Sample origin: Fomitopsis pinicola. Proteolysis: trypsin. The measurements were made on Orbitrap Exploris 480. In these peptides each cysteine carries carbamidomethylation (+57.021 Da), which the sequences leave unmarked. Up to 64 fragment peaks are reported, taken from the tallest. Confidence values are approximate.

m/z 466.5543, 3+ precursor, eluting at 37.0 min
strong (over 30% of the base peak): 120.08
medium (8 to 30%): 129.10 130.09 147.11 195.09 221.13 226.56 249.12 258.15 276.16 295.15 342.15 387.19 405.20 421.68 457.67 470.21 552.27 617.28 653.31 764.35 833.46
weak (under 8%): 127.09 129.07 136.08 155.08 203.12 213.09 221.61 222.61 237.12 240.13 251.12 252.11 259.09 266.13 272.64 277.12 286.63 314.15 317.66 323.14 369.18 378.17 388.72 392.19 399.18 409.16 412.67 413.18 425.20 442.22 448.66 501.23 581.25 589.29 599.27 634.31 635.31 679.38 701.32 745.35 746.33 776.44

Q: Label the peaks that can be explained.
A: y1 +K (147.11); y2 +E (276.16); y3 +E (405.20); y4 +F (552.27); y5 +T (653.31); b3 +FGH (342.15); b4 +G (399.18); b5 +A (470.21); b6 +F (617.28); b7 +Q (745.35); y1-H2O (129.10); y1-NH3 (130.09); y2-H2O (258.15); y3-H2O (387.19); y5-H2O (635.31); y6-NH3 (764.35); b6-H2O (599.27); a5 (442.22); a6 (589.29); int. GA (129.07); int. GH (195.09); int. TF-CO (221.13); int. TF (249.12); int. GHG (252.11); int. EE (259.09); int. HGA (266.13); int. FE (277.12); int. GHGA (323.14); int. TFE (378.17); imm(F) (120.08)

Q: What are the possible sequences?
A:
#1 FGHGAFQTFEEK	99%

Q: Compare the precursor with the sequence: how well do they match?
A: With a calculated m/z of 466.5543, the error comes to -0.1 ppm.

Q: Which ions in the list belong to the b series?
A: b3, b4, b5, b6 and b7.

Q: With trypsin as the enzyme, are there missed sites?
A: There are none.